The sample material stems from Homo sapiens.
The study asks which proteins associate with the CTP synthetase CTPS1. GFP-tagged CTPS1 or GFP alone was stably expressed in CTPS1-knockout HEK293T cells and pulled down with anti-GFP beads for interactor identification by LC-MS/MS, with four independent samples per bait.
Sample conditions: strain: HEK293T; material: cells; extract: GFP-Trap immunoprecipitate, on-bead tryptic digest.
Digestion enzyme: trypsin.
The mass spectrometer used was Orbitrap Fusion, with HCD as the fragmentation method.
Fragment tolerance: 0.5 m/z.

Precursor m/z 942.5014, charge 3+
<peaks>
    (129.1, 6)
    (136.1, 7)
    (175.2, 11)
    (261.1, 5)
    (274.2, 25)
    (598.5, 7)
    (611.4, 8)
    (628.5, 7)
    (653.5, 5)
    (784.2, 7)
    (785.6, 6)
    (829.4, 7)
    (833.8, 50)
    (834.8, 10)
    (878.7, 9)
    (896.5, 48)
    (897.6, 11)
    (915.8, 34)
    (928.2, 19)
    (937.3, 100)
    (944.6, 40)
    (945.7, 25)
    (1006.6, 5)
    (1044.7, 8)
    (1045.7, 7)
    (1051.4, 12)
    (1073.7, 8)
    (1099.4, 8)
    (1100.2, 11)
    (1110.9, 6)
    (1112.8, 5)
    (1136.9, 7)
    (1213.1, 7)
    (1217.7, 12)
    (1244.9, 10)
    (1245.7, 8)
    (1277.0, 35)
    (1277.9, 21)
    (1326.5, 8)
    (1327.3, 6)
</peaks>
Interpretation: IVDQIRPDRQTLMWSATWPKEVR
Confidence: 90%
PTMs: none
Formula: C126H201N37O35S
Mass error: +0.6 ppm
Matched intensity: 40%
Cleavages seen: 10 of 22
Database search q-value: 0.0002
Stretches of unproven order: I1-D3, Q4-R6, P7-D8, R9-M13, S15-A16, P19-E21
Ions assigned:
175.2  y1
274.2  y2
628.5  y5
784.2  b13++
833.8  y20+++
915.8  y7
944.6  y15++
1006.6  b17++
1051.4  y17++
1073.7  y9
1099.4  b18++
1277.0  b21++
1326.5  b22++